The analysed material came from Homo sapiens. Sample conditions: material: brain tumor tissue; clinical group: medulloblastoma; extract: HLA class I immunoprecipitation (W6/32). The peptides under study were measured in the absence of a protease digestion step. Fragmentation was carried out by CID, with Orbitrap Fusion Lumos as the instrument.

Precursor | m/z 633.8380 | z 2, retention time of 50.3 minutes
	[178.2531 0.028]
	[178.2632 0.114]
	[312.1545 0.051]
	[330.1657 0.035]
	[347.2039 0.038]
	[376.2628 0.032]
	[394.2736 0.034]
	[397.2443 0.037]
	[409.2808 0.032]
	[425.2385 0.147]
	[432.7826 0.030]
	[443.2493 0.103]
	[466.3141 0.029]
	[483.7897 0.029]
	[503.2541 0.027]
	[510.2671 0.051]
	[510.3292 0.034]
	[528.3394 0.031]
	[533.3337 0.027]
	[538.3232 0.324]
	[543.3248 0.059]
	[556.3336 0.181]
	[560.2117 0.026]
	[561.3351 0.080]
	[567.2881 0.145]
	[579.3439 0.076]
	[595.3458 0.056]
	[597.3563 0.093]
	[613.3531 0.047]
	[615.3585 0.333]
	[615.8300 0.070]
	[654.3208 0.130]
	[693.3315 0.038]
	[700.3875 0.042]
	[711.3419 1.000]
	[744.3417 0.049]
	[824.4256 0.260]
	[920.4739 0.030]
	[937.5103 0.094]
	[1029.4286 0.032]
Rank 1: ESILIGSGYTAR
How sure: confident, 99%
Modified residues: none | Calculated monoisotopic mass: 1265.6616 Da | Matched intensity: 69% | Backbone bonds with an ion: 7 of 11 | Source protein: Transformation/transcription domain-associated protein (TRRAP, Q9Y4A5) | Protein positions: 357-368 | Organism: Homo sapiens | Observed mass: 1265.661 Da | Residues whose order the peaks leave open: E1-I3, T10-R12
Identified fragments:
- 312.1545: b(3)-H2O
- 330.1657: b(3)
- 347.2039: y(3)
- 425.2385: b(4)-H2O
- 443.2493: b(4)
- 510.2671: y(4)
- 528.3394: a(5)
- 538.3232: b(5)-H2O
- 556.3336: b(5)
- 567.2881: y(5)
- 595.3458: b(6)-H2O
- 613.3531: b(6)
- 654.3208: y(6)
- 693.3315: y(7)-H2O
- 700.3875: b(7)
- 711.3419: y(7)
- 824.4256: y(8)
- 920.4739: b(9)
- 937.5103: y(9)